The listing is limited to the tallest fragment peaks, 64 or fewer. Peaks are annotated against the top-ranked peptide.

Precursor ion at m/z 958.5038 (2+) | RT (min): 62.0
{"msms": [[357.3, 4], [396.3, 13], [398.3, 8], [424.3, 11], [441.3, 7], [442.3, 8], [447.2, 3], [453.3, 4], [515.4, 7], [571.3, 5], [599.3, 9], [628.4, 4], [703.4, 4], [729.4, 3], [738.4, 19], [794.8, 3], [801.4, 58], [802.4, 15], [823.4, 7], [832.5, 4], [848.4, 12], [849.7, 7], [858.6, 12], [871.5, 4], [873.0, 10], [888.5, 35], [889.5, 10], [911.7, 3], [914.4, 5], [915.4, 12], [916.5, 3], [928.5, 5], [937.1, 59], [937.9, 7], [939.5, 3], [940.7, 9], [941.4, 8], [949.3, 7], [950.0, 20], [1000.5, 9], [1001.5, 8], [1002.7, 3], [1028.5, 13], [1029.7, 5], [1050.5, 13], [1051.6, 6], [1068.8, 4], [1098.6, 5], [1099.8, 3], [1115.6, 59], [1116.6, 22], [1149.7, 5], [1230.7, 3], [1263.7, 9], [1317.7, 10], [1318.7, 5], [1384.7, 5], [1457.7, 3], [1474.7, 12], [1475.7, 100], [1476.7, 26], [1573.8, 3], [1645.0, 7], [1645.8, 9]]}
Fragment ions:
424.3 b4-NH3
441.3 b4
515.4 y5
729.4 y14-H2O++
738.4 y14++
823.4 y16++
848.4 y8 or b8-H2O
873.0 y17++
1050.5 y10
1149.7 y11
1263.7 y12
1384.7 b13-NH3
1457.7 y14-H2O
1475.7 y14
1476.7 y14 isotope
1645.8 y16
Peptide: [+43.0058]-KVGIPDNVSDSMDLLAAK - fairly confident, 90%
PTMs: carbamylation on the N-terminus | Molecular formula: C81H138N22O29S | Precursor error: +10.9 ppm | Intensity explained: 32% | Backbone bonds with an ion: 7 of 17 | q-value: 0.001 | Residues whose order the peaks leave open: G3-I4, P5-D6, S9-D13, L14-K18

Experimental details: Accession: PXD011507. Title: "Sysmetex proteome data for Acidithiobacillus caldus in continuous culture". The biological material was derived from Acidithiobacillus caldus. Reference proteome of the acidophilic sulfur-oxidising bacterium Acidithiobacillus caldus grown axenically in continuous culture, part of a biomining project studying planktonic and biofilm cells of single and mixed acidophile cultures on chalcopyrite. Sample details: strain: DSM 8584; genome: GCF_000175575.2; setting: axenic continuous culture, 38 °C; medium: Mackintosh basal salt medium with 5 mM potassium tetrathionate, pH 2.0. Peptides were generated by digestion with trypsin. The instrument in this experiment was LTQ Orbitrap Elite; ions were fragmented by CID. Low-resolution MS/MS; allow 0.5 m/z on fragment masses.